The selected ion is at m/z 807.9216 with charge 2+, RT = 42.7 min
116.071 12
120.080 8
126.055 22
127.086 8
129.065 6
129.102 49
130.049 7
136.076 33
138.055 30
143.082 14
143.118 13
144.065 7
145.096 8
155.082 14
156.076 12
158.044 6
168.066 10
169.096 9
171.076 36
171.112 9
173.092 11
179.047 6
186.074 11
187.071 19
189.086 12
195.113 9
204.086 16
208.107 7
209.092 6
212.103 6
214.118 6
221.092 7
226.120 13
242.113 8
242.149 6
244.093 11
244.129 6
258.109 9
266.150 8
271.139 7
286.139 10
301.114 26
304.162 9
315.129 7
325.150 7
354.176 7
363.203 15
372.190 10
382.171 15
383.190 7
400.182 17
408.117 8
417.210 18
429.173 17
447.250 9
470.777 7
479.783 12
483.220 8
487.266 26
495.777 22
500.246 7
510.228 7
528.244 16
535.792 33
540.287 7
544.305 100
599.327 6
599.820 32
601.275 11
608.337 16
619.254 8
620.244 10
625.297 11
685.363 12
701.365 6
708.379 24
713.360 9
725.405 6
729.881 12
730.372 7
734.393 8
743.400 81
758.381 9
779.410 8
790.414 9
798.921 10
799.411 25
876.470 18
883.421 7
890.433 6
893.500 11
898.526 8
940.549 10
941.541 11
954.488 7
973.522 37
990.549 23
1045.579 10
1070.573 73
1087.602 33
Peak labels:
304.162,y2 +RE
725.405,y6
893.500,y8 +PA
447.250,y8++
990.549,y9 +P
495.777,y9++
1087.602,y10 +P
544.305,y10++
608.337,y11++ +Q
701.365,y13++ +GE
729.881,y14++ +G
758.381,y15++ +G
214.118,b3 +VGG
271.139,b4 +G
400.182,b5 +E
528.244,b6 +Q
625.297,b7 +P
890.433,b10 +PPA
734.393,b15++
130.049,y1-H2O
540.287,y4-NH3
708.379,y6-NH3
779.410,y7-NH3
876.470,y8-NH3
973.522,y9-NH3
487.266,y9-NH3++
1070.573,y10-NH3
535.792,y10-NH3++
599.327,y11-H2O++
599.820,y11-NH3++
382.171,b5-H2O
510.228,b6-H2O
129.102,a2
372.190,a5
500.246,a6
798.921,precursor-H2O++
799.411,precursor-NH3++
169.096,internal PA
187.071,internal GE
195.113,internal PP
226.120,internal QP
244.093,internal GGE
258.109,internal EQ
266.150,internal PPA
301.114,internal GGGE
315.129,internal GEQ
363.203,internal PPPA
730.372,y14++ iso1
Proposed peptide: VGGGEQPPPAPAPRRE
Chance of being right: 99%
Modified residues: none
Formula: C69H111N23O22
Monoisotopic mass: 1613.8274 Da
Cleavages seen: 11 of 15
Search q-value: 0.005
From protein: Xylosyltransferase 1 (XYLT1, Q86Y38)
Position in protein: 51-66
Measured neutral mass: 1613.829 Da

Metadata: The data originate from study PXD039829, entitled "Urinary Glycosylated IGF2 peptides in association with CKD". Material from Homo sapiens was analysed. Recorded for this sample: material: urine; method: CE-MS/MS, Orbitrap Velos, positive mode, HCD. The analysis was done without digesting the sample with a protease.